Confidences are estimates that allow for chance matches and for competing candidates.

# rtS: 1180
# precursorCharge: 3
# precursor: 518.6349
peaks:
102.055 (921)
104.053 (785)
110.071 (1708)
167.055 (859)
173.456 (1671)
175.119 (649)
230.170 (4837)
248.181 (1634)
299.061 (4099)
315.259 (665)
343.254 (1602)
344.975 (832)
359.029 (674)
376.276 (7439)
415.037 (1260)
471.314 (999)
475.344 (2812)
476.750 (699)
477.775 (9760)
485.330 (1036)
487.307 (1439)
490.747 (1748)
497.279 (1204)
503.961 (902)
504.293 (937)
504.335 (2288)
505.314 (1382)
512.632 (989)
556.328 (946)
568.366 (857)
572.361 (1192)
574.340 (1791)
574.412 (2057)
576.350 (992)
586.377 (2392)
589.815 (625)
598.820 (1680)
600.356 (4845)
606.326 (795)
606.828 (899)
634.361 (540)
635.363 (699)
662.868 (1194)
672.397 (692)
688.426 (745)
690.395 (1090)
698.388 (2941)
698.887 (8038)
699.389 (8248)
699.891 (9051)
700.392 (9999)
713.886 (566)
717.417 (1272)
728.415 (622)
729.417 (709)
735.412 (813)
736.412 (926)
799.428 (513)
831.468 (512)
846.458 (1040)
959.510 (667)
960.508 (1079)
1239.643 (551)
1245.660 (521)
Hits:
  (tmt)-IQEAGTEVVK(tmt) with a sodium ion in place of a proton (+21.982 Da) (unlocalised) (prob. 90%)
Precursor neutral mass: 1552.883 Da
Peaks accounted for: 102.055 = immonium E, 230.170 = intact tag, 315.259 = a1, 343.254 = b1, 376.276 = y1, 471.314 = b2, 475.344 = y2, 477.775 = y7++, 512.632 = precursor-H2O+++, 572.361 = a3, 574.412 = y3, 600.356 = b3, 606.326 = y9++, 606.828 = y9++ isotope, 728.415 = b5

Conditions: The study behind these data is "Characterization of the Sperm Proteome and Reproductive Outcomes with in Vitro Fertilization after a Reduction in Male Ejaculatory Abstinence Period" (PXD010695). Sampled organism(s): Homo sapiens. Sample details: material: sperm from semen; clinical group: normal. Enzyme: trypsin. MS instrument: Orbitrap Fusion | fragmentation: HCD.